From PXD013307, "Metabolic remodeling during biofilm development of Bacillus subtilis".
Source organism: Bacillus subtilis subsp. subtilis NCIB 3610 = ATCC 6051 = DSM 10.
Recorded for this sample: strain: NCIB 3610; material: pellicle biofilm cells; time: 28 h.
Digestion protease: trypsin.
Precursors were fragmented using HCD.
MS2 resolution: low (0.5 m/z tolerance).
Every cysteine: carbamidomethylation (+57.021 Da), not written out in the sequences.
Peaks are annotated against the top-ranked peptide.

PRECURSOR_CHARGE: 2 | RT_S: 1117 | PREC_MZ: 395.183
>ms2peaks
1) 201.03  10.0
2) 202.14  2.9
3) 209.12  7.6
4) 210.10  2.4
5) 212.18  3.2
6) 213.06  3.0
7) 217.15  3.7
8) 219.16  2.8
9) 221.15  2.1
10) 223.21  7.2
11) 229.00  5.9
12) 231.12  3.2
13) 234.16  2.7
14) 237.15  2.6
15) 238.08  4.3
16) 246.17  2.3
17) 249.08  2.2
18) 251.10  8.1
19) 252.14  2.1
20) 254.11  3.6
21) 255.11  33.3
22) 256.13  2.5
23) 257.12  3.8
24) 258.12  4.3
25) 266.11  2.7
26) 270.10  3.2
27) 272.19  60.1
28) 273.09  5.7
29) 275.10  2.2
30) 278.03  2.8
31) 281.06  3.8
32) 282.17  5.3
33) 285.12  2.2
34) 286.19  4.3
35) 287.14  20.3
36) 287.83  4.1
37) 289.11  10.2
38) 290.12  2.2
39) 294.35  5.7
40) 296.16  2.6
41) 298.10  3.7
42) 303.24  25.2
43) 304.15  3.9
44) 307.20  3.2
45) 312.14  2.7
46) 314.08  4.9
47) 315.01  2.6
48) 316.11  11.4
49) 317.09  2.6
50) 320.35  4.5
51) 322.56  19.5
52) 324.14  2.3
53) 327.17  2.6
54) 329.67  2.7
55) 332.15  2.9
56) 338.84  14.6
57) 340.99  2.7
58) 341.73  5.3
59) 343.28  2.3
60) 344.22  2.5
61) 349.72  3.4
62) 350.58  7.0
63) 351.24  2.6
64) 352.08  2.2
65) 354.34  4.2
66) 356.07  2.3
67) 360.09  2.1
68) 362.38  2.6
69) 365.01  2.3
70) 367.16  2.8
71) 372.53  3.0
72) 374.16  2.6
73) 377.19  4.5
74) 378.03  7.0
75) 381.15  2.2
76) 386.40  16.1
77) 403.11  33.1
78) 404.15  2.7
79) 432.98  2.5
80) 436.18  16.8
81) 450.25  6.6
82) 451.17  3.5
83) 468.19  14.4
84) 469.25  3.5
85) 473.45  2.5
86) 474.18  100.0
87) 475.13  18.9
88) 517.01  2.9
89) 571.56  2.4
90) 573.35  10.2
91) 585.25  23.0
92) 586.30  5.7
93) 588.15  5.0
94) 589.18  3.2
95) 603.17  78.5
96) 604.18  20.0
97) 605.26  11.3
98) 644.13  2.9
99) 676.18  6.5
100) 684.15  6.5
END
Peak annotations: 272.19 = y2; 403.11 = y3; 474.18 = y4; 603.17 = y5; 316.11 = b3; 255.11 = y2-NH3; 585.25 = y5-H2O; 386.40 = precursor-H2O++; 404.15 = y3 isotope; 475.13 = y4 isotope; 604.18 = y5 isotope
Peptide candidates:
  DAEAMPR [strong]
Modified residues: none | Monoisotopic mass: 788.3487 Da | Matched intensity: 48% | Cleavages seen: 4 of 6 | Protein match: Polyketide biosynthesis malonyl CoA-acyl carrier protein transacylase PksC (pksC, O34825) | Residues: 282-288 | Order not shown by the fragments: D1-A2, P6-R7